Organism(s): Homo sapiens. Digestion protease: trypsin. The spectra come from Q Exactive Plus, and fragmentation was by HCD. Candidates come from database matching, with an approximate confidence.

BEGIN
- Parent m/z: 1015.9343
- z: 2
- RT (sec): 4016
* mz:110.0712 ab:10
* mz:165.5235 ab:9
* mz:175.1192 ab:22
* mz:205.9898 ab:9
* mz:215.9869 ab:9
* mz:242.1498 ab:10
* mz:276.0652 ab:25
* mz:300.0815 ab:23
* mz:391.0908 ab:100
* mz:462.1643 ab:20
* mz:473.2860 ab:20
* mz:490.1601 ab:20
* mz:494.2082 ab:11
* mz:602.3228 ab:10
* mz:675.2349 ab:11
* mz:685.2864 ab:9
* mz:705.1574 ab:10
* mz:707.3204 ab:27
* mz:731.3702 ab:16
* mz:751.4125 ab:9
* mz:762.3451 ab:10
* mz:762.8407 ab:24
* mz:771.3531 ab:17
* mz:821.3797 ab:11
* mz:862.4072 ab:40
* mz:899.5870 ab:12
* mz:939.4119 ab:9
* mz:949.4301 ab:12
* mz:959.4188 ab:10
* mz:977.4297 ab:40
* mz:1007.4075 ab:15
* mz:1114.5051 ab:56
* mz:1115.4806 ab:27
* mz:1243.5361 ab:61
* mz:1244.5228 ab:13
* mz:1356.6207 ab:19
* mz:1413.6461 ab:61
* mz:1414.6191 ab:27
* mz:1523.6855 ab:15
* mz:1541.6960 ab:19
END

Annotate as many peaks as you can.
391.0908 b3+ | 1243.5361 y10+ | 1413.6461 y12+ | 1114.5051 y9+ | 862.4072 y7+ | 977.4297 y8+ | 707.3204 y12++ | 276.0652 b2+ | 762.8407 y13-NH3++ | 175.1192 y1+ | 462.1643 a4+ | 490.1601 b4+ | 473.2860 y4+ | 1541.6960 y13+ | 1356.6207 y11+ | 771.3531 y13++ | 731.3702 y6+ | 1007.4075 precursor-NH3++ | 1523.6855 y13-H2O+ | 675.2349 b6+ | 762.3451 y13-H2O++ | 602.3228 y5+ | 110.0712 Imm-H | 959.4188 y8-H2O+

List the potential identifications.
DC[+57.0215]DVQGLEHDMEEINAR
How sure: very strong, 99%
Other candidates: none

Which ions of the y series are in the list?
y1, y4, y5, y6, y7, y8, y9, y10, y11, y12 and y13.

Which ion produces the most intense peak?
For m/z 391.0908, the assignment is b3+: the first 3 residues (DCD), charge 1+.

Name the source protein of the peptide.
Microtubule-actin cross-linking factor 1, isoforms 6/7 (MACF1, O94854), residues 1435 to 1451.